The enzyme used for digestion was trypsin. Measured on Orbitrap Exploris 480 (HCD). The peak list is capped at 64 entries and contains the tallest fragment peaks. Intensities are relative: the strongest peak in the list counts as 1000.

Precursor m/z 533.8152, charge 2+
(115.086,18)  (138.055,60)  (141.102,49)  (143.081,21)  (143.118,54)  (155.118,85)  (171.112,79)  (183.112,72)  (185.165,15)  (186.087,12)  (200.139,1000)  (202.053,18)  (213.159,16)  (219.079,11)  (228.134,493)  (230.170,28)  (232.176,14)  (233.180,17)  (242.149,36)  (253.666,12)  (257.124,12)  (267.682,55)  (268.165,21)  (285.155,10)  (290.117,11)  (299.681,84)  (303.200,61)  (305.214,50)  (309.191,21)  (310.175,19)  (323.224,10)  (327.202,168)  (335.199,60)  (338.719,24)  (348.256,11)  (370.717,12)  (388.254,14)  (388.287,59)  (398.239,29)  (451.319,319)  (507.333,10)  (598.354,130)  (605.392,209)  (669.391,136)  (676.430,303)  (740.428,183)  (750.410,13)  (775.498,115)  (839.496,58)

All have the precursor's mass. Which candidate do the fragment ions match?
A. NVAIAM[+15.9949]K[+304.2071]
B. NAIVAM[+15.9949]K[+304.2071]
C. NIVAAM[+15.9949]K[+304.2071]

C, i.e. NIVAAM[+15.9949]K[+304.2071]. The counts of b and y ions that match are 5 for A, 5 for B and 9 for C.

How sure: 0.99
Peaks accounted for:
115.086	internal AA-CO
143.081	internal AA
143.118	internal VA-CO
171.112	internal VA
185.165	internal IV-CO
200.139	a2
213.159	internal IV
219.079	internal AM[+15.9949]
228.134	b2
242.149	internal VAA
290.117	internal AAM[+15.9949]
305.214	tag ion
309.191	b3-H2O
310.175	b3-NH3
327.202	b3
338.719	y4-CH4SO++
370.717	y4++
398.239	b4
451.319	y1
598.354	y2
605.392	y3-CH4SO
669.391	y3
676.430	y4-CH4SO
740.428	y4
775.498	y5-CH4SO
839.496	y5